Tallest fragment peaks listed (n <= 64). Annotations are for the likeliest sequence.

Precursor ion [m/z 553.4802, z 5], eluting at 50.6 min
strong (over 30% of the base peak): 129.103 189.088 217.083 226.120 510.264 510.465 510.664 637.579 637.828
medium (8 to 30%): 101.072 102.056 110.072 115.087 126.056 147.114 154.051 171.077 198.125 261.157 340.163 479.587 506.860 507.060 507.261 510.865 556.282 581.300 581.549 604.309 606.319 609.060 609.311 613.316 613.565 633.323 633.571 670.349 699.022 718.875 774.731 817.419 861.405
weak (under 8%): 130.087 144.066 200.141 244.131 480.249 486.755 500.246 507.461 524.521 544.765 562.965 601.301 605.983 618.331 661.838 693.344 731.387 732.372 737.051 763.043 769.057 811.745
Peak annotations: y1 at 147.114, y2 at 261.157, y5 at 604.309, y6 at 732.372, y7 at 861.405, y9++ at 556.282, y20+++ at 699.022, y22+++ at 774.731, y23+++ at 817.419, y24^5 at 510.264, b2 at 217.083, b15+++ at 480.249, y1-H2O at 129.103, y1-NH3 at 130.087, y2-NH3 at 244.131, y4-NH3 at 500.246, a2 at 189.088, int. PQN at 340.163, immonium Q at 101.072, immonium E at 102.056, immonium H at 110.072, y24^5 M+1 at 510.465, y24^5 M+2 at 510.664, y24^5 M+3 at 510.865
Best candidate: SEPQNLGGAAGRSRGVDLHEQSQQNK [probable]
Modified residues: none
Chemical formula: C111H183N41O42
Calculated monoisotopic mass: 2762.3444 Da
Precursor error: +7.3 ppm
From protein: Ras-related protein Rab-5B (RAB5B, P61020)
Residues: 184-209
Organism: Homo sapiens

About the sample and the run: Source organism: Homo sapiens. Experimental condition: method: Q Exactive, LC-MS/MS. Protein digestion was performed with trypsin. The peptide ions were fragmented by HCD.